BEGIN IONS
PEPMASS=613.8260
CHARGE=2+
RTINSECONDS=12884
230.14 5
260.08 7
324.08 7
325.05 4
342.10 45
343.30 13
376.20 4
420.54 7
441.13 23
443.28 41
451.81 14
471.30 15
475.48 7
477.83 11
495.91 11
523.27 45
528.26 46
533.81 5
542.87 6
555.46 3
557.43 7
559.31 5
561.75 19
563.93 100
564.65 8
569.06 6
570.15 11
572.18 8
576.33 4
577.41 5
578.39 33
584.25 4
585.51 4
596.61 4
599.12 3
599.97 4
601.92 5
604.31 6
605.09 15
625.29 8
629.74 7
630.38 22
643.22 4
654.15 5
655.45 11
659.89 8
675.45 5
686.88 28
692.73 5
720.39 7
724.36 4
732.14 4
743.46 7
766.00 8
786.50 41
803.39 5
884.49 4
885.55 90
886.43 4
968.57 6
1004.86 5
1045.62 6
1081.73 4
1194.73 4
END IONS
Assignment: [+229.1629]-LQLAMVC[+57.0215]Y [99%]
PTMs: a TMT 6/10/11-plex tag on the N-terminus and carbamidomethylation on C7 | Share of listed intensity explained: 39% | Cleavages seen: 7 of 7 | Peptide ends: one end was not made by the enzyme | Order taken from the database: none
Matched peaks: 885.55 is b6; 342.10 is y2; 443.28 is a2; 786.50 is b5; 441.13 is y3; 605.09 is precursor-H2O++; 471.30 is b2; 343.30 is b1; 655.45 is b4; 572.18 is y4; 625.29 is y5-H2O; 324.08 is y2-H2O; 1045.62 is b7; 886.43 is b6 iso1; 884.49 is y7; 584.25 is b3; 643.22 is y5

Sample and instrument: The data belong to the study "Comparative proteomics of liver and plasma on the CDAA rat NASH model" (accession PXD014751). The sample is from Rattus norvegicus. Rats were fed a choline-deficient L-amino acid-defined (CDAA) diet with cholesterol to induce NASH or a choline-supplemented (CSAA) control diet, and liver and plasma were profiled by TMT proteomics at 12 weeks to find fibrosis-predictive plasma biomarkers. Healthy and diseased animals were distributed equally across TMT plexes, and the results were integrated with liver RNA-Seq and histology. Proteolysis was carried out with trypsin. Peptides were fragmented with CID and the spectra were recorded on Orbitrap Fusion Lumos. Fragment m/z values are accurate only to about 0.5.